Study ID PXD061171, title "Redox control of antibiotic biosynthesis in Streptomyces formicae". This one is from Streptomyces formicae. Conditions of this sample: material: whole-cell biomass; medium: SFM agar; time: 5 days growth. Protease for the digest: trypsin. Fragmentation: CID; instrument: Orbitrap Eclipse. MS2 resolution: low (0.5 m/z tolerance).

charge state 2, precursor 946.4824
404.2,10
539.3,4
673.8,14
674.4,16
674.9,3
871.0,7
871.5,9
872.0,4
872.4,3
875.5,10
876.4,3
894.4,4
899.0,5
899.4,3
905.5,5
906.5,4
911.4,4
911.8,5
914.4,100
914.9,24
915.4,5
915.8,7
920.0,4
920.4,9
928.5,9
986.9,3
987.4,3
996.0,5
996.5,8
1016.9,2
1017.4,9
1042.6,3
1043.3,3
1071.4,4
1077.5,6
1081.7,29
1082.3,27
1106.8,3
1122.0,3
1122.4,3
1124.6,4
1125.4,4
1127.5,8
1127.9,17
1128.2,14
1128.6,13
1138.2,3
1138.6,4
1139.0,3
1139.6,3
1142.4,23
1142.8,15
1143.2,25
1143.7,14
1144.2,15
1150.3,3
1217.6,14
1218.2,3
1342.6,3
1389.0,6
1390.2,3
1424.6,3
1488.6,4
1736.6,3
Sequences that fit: {"[TMTpro]-VSTM[Oxidation]YDISGWSLGR": 0.60}
Observed mass: 1890.950 Da
Peaks accounted for: 875.5 [y8], 1488.6 [y13], 404.2 [b1 +[TMTpro]-V], 1017.4 [b6], 1217.6 [b8 +IS], 876.4 [y8 isotope]